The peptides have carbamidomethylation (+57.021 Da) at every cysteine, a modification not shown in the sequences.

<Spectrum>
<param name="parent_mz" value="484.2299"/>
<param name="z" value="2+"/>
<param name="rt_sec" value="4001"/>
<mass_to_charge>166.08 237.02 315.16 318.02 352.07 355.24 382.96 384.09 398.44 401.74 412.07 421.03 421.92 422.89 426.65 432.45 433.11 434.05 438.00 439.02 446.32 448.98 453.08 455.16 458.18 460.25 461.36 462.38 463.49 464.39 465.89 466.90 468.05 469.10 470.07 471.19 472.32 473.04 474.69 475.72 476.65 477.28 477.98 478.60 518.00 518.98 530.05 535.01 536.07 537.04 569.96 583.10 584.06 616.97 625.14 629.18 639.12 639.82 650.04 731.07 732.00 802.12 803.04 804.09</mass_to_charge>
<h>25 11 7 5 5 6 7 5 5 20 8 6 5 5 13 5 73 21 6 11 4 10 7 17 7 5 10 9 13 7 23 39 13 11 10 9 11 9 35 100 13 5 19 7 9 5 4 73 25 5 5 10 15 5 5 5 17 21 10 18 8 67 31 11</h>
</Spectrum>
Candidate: FGIDPSNAF
Confidence: almost certain, 98%
Mass error: +0.6 ppm; Backbone bonds with an ion: 6 of 8; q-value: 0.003; Termini: one end was not made by the enzyme; Order taken from the database: F1-I3
Fragment annotation: 166.08 y1, 237.02 y2, 438.00 y4, 535.01 y5, 650.04 y6, 318.02 b3, 433.11 b4, 530.05 b5, 616.97 b6, 731.07 b7, 802.12 b8, 421.03 y4-17, 518.00 y5-17, 434.05 b4 isotope, 536.07 y5 isotope, 732.00 b7 isotope, 803.04 b8 isotope

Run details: The proteins were cleaved with trypsin. Fragmentation method: CID. Fragment m/z values are accurate only to about 0.5.